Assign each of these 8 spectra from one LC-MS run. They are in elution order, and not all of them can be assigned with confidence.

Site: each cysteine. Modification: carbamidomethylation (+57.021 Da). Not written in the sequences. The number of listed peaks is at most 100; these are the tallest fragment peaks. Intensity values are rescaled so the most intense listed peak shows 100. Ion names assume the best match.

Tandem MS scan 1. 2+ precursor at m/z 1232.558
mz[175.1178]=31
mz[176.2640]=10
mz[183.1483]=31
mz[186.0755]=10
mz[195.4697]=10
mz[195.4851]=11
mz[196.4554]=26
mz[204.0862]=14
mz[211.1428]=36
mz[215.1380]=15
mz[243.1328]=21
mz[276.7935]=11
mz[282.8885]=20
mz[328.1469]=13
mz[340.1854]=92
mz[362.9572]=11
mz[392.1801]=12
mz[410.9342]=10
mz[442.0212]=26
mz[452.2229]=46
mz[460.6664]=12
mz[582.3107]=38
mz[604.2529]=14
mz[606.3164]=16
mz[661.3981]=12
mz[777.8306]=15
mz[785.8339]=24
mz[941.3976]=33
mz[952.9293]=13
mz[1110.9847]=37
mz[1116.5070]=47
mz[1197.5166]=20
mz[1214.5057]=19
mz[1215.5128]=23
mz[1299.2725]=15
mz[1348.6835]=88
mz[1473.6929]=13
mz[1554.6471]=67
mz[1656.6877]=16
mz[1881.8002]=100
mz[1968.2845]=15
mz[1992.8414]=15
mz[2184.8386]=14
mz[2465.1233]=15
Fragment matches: none
Sequence: no confident match

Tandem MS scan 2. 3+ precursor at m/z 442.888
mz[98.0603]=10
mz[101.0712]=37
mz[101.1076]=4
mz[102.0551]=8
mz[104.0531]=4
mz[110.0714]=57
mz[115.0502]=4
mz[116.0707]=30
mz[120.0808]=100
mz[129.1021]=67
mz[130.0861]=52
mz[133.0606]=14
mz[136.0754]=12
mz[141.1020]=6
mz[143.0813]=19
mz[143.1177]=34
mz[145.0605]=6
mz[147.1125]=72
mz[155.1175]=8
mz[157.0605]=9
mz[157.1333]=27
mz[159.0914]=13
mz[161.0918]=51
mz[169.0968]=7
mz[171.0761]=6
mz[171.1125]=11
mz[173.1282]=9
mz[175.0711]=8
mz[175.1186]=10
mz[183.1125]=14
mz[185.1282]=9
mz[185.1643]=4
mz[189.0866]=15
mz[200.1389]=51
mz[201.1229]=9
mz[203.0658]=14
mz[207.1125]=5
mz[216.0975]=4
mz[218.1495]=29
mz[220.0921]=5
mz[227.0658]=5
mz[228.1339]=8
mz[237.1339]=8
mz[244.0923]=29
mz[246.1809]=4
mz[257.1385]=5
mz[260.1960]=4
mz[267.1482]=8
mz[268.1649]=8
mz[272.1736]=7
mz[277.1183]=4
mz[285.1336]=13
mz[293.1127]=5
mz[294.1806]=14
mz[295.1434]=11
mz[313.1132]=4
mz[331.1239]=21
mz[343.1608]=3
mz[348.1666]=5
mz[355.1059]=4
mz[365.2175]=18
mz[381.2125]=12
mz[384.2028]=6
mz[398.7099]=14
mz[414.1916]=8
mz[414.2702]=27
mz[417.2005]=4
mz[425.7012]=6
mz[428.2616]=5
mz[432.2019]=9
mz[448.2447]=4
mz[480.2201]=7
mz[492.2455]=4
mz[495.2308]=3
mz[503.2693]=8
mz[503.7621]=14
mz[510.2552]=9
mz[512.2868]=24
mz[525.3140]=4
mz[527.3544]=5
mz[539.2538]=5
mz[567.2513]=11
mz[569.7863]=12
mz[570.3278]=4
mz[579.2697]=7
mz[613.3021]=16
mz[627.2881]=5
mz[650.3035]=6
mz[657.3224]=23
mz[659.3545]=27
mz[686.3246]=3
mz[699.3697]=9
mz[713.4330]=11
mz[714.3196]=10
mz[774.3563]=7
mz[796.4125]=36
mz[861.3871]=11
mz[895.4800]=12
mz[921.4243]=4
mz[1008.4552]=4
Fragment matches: none
Sequence: not identified

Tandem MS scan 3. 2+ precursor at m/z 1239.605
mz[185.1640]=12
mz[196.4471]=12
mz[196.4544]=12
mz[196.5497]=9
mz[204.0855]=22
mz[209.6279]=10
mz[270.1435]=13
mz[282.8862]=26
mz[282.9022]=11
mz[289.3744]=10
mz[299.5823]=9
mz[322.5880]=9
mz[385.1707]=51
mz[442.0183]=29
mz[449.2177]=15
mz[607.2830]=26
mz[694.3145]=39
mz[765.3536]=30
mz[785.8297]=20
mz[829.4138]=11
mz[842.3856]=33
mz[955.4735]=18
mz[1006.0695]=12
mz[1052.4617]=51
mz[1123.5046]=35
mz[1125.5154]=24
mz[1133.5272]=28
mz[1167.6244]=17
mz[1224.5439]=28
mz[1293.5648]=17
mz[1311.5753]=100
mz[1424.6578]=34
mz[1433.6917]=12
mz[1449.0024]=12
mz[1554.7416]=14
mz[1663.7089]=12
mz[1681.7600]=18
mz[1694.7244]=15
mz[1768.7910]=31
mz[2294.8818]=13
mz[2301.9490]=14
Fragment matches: none
Sequence: unassigned

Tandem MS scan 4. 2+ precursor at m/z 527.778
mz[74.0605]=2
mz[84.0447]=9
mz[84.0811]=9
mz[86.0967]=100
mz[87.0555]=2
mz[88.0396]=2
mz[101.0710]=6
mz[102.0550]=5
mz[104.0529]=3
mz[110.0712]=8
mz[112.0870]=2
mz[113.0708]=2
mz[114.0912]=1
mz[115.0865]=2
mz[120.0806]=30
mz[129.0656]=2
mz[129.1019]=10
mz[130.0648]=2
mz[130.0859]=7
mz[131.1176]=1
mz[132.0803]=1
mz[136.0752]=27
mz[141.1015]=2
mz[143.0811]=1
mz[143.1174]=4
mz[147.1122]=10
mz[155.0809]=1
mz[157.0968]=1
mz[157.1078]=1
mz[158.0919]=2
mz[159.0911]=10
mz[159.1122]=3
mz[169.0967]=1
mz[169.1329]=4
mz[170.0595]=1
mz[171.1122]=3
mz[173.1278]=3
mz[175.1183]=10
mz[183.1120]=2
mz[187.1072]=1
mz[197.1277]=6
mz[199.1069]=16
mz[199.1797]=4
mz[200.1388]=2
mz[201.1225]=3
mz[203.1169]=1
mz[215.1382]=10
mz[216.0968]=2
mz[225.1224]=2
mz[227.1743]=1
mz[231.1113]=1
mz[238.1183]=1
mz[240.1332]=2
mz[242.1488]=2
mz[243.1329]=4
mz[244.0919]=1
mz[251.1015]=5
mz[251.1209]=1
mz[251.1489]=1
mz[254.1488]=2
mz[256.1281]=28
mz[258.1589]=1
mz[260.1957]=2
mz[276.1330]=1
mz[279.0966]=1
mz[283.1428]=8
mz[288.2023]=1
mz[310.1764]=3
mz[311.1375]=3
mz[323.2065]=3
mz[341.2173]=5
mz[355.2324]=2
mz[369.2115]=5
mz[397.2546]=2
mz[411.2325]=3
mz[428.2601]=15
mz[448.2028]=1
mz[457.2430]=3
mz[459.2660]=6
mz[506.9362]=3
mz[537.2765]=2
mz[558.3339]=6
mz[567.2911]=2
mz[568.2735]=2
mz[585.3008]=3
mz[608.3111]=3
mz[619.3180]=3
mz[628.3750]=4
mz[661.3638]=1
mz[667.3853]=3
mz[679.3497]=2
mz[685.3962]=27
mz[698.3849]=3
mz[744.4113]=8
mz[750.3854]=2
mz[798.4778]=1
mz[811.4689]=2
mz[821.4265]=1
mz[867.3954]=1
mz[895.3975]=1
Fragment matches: y1 +R 175.1183, y4 +GLN 459.2660, y5 +V 558.3339, y6 +W 744.4113, b2 +YF 311.1375, y1-H2O 157.1078, y1-NH3 158.0919, a2 283.1428, imm. L/I 86.0967, imm. N 87.0555, imm. R-NH3 112.0870, imm. F 120.0806, imm. Y 136.0752, imm. W 159.0911
Sequence: YFWVGLNR, 0.50
Likely interfering peptide: ELLIQFYK/2 at m/z 527.30, with y1 147.1122, b2 243.1329, y2 310.1764, y3 457.2430, y4 585.3008, y5 698.3849, y6 811.4689

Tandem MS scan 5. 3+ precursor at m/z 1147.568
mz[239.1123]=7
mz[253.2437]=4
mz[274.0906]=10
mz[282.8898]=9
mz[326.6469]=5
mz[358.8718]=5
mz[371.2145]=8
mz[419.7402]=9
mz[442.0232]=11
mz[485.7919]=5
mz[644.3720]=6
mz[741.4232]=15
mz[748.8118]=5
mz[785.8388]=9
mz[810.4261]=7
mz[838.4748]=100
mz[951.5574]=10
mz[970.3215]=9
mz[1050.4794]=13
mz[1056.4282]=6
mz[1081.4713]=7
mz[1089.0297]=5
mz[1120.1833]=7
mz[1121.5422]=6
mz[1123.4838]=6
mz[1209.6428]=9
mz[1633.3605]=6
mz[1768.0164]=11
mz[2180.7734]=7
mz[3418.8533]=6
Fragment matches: none
Sequence: unassigned

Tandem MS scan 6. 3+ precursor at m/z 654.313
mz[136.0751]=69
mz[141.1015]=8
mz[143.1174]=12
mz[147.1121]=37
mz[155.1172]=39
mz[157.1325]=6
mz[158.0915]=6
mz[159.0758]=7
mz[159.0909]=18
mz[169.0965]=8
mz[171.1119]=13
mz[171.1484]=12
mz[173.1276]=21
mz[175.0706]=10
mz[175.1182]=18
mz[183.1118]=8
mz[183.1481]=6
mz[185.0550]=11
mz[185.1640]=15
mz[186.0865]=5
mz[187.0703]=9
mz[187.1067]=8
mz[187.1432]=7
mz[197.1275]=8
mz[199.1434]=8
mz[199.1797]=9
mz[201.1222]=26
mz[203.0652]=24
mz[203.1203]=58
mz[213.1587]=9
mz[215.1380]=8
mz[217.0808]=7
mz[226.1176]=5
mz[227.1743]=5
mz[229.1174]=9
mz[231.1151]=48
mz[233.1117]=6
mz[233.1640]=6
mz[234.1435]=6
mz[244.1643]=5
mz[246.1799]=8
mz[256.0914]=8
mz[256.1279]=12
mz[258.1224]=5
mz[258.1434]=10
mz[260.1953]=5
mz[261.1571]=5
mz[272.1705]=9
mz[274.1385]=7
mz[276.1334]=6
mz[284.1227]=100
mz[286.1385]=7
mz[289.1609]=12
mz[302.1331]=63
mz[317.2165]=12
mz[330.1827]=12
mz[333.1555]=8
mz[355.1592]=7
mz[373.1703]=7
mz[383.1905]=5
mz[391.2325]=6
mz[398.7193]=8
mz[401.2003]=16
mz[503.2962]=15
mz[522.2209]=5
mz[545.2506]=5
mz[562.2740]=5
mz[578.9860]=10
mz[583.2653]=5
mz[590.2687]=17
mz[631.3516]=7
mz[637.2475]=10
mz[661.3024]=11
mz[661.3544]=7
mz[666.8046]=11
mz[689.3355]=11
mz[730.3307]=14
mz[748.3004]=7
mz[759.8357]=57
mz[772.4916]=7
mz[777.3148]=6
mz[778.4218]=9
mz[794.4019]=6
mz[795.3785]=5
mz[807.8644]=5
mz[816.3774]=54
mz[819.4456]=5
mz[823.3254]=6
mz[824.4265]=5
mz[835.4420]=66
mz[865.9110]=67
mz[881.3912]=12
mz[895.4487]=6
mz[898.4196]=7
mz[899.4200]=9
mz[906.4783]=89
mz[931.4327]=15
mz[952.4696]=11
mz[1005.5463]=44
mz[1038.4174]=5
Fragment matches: y1 +R 175.1182, y2 +N 289.1609, y9(2+) 666.8046, y11(2+) +GE 759.8357, y12(2+) +L 816.3774, y13(2+) +V 865.9110, y14(2+) +M 931.4327, b2 +VM 231.1151, b3 +V 330.1827, y1-NH3 158.0915, y12-NH3(2+) 807.8644, a2 203.1203, imm. W 159.0909
Sequence: VMVLGEWEERWQENR, 0.90
Explained intensity: 24%
Stretches of unproven order: G5-E6, W7-E13
Likely interfering peptide: DSVVAGFQWAVK/2 at m/z 653.84, with y1 147.1121, b2 203.0652, y2 246.1799, b3 302.1331, y3 317.2165, b4 401.2003, y4 503.2962, y5 631.3516, y6 778.4218, y7 835.4420, y8 906.4783, y9 1005.5463

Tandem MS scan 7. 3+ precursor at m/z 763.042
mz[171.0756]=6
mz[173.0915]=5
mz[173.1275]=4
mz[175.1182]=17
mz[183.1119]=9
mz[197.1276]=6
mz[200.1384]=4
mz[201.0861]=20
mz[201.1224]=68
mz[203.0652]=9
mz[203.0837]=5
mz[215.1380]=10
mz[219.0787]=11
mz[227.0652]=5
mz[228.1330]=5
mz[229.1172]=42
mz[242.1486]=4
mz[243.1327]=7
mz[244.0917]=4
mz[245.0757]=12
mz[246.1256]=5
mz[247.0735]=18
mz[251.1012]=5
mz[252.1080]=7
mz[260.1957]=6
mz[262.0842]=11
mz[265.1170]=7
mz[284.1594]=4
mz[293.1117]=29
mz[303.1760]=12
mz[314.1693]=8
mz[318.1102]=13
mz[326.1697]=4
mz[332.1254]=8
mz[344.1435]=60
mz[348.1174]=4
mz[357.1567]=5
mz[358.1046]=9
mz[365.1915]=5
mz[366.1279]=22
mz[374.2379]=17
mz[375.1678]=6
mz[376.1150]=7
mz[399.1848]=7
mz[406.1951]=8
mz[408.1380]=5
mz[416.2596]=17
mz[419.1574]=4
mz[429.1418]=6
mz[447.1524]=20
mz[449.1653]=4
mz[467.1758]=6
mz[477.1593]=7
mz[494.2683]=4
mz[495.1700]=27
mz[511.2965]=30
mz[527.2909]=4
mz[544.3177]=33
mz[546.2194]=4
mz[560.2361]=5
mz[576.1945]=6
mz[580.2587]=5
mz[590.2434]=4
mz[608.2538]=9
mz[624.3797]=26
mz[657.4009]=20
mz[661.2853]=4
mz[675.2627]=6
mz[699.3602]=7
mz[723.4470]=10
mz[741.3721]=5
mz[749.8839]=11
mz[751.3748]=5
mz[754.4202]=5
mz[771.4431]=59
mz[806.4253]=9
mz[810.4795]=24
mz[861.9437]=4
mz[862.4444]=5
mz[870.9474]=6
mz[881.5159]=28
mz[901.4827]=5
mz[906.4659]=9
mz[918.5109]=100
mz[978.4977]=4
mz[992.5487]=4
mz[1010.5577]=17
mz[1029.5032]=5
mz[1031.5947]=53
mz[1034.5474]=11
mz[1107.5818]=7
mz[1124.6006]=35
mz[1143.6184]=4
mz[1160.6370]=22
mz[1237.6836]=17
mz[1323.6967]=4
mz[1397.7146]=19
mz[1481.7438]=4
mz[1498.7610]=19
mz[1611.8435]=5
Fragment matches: none
Sequence: no confident match

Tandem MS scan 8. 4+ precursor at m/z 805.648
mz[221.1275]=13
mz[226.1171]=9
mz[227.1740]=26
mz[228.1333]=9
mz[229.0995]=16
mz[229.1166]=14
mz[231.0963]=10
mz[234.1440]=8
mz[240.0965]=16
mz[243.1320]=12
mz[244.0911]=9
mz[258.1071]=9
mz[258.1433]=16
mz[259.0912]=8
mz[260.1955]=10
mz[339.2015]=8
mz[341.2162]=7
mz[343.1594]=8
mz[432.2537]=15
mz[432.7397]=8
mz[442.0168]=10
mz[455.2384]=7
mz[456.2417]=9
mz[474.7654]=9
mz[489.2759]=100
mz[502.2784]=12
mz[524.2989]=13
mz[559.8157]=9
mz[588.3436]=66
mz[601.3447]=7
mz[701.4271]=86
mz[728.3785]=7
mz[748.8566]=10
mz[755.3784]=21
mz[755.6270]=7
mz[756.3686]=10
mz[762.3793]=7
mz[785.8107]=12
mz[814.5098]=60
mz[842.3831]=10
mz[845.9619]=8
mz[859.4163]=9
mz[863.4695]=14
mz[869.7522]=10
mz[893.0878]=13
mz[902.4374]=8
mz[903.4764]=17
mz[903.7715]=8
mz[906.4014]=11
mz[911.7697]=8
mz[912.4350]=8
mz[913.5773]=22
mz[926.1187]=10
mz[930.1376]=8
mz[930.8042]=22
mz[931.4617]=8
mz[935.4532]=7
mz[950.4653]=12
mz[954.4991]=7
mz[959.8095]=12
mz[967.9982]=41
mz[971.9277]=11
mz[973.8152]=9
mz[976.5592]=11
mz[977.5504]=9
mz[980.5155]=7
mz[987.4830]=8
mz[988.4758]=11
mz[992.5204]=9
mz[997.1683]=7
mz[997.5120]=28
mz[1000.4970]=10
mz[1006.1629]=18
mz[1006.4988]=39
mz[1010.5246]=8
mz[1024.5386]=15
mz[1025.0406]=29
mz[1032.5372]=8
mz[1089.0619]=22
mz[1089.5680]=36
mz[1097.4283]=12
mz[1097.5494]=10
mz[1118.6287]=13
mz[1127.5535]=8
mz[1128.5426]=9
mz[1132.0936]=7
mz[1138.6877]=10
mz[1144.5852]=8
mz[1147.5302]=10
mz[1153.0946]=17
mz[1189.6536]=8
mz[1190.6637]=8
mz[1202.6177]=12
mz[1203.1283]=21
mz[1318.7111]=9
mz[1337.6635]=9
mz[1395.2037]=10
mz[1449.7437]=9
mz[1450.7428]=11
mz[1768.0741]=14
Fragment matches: none
Sequence: unknown
Some peaks fit a peptide that may have been co-isolated: VPRPVQDALAAAEMKLDEIEQVILVGGSIR/4 at m/z 805.19, with y4 432.2537, y5 489.2759, y6 588.3436, y7 701.4271, y8 814.5098, b8 863.4695, y9 913.5773, b9 976.5592, b11 1118.6287, b13 1318.7111, b14 1449.7437

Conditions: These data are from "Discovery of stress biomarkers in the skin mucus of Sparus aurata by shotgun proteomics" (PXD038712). Sample organism: Sparus aurata. Skin mucus diluted, solubilised with DTT/EDTA buffer, cleaned up with a 2D clean-up kit, SP3 preparation, trypsin/LysC digestion; nanoLC C18 (50 cm) on Q Exactive, positive DDA top-10 HCD. Sample conditions: material: skin mucus; treatment: hypoxia. Cleavage enzyme: trypsin. MS instrument: Q Exactive.